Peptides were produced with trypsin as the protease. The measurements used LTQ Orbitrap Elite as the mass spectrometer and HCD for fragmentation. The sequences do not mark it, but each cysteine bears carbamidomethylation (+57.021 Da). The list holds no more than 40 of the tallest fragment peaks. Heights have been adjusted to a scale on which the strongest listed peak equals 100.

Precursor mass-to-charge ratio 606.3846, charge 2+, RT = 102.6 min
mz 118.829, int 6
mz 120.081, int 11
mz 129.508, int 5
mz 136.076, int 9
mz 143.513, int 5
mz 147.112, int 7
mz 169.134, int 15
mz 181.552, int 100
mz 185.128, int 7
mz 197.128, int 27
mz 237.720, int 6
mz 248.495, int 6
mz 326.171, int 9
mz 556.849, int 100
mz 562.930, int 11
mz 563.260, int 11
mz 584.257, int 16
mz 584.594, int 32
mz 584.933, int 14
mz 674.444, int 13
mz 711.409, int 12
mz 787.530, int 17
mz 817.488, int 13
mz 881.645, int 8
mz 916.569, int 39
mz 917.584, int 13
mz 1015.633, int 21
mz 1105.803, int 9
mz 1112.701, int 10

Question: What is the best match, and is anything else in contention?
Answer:
#1 VPVEITISLLK	99%

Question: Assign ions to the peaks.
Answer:
147.112: y1
674.444: y6
787.530: y7
916.569: y8
1015.633: y9
1112.701: y10
556.849: y10^2
197.128: b2
169.134: a2
326.171: internal-PVE